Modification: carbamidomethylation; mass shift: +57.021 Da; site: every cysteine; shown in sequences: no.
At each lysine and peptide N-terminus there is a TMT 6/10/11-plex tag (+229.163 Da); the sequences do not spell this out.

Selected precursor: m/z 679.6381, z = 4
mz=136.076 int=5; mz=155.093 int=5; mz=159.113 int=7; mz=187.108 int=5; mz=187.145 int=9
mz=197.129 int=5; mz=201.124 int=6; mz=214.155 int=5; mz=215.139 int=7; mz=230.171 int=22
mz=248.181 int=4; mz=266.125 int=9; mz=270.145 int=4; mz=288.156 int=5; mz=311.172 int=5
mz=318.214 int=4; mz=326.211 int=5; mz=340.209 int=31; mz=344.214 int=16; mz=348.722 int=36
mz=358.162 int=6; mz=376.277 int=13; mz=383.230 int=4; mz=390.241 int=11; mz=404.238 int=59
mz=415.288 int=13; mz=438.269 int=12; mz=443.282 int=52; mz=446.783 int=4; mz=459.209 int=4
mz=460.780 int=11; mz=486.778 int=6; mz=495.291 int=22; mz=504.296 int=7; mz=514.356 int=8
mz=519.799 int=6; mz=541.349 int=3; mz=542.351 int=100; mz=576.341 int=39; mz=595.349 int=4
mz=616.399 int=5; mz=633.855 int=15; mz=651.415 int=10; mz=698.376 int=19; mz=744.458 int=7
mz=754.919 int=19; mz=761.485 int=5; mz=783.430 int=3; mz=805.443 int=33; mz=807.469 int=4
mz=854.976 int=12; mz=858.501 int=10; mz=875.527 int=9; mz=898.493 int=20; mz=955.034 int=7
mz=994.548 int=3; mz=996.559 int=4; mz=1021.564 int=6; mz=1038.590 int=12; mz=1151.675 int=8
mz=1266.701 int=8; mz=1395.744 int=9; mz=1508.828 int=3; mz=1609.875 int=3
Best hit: NVVHQLSVTLEDLYNGATRK, 99%
Mass error: +4.1 ppm; Bond coverage: 16 of 19; Protein match: DnaJ homolog subfamily A member 1 (Dnaja1, P63037); Taxon: Mus musculus
Peak labels: [(136.076, "imm. Y"), (159.113, "SV-28 internal"), (187.108, "SV internal"), (187.145, "TL-28 internal"), (197.129, "TL-18 internal"), (201.124, "LS internal"), (215.139, "TL internal"), (230.171, "tag ion"), (266.125, "HQ internal"), (270.145, "SVT-18 internal"), (288.156, "SVT internal"), (340.209, "b4^2+"), (344.214, "b1"), (358.162, "LED internal"), (376.277, "y1"), (404.238, "b5^2+"), (415.288, "a2"), (438.269, "y6^2+"), (443.282, "b2"), (459.209, "TLED internal"), (460.780, "b6^2+"), (495.291, "b7-18^2+"), (504.296, "b7^2+"), (514.356, "a3"), (519.799, "y7^2+"), (542.351, "b3"), (576.341, "y8^2+"), (595.349, "b9-18^2+"), (616.399, "y3-17"), (633.855, "y9^2+"), (698.376, "y10^2+"), (744.458, "y5-17"), (754.919, "y11^2+"), (761.485, "y5"), (805.443, "y12^2+"), (807.469, "b5"), (854.976, "y13^2+"), (858.501, "y6-17"), (875.527, "y6"), (898.493, "y14^2+"), (955.034, "y15^2+"), (1021.564, "y7-17"), (1038.590, "y7"), (1151.675, "y8"), (1266.701, "y9"), (1395.744, "y10"), (1508.828, "y11"), (1609.875, "y12")]

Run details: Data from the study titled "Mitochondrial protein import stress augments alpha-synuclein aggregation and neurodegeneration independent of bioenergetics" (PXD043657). The material is from Mus musculus. Triton X-100 insoluble spinal cord fraction, EasyPep trypsin/Lys-C digestion, TMT labelling, pooled, high-pH reversed-phase fractionation into 8 fractions, 135 min nanoLC gradient, Orbitrap Fusion Lumos, MS2 at 50k resolution. Digestion protease: trypsin. Spectra were acquired on Orbitrap Fusion Lumos.